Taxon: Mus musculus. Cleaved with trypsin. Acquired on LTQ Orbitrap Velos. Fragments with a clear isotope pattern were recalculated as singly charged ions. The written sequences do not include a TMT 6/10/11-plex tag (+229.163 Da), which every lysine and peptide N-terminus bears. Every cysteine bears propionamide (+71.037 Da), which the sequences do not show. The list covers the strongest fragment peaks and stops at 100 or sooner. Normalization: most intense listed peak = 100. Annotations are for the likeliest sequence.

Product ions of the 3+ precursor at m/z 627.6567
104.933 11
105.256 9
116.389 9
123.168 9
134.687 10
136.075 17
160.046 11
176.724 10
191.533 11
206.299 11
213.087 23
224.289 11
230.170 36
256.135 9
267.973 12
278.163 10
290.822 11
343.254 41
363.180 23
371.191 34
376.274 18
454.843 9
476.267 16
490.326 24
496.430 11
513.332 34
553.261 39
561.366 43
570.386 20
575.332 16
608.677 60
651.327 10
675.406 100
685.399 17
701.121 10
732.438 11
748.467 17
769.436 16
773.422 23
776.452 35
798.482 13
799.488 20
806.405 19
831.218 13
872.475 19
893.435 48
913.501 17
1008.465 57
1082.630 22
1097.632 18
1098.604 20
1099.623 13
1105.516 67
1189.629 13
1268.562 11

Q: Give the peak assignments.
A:
  363.180 y3
  476.267 y4
  575.332 y5
  806.405 y7
  893.435 y8
  1008.465 y9
  1105.516 y10
  553.261 y10++
  343.254 b1
  490.326 b2
  561.366 b3
  675.406 b4
  776.452 b5
  213.087 internal PD
  230.170 whole tag

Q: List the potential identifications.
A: IFANTPDSGCVLGMR
Probability correct: 0.99

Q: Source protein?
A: ATP-dependent 6-phosphofructokinase, muscle type (Pfkm, P47857), residues 700 to 714.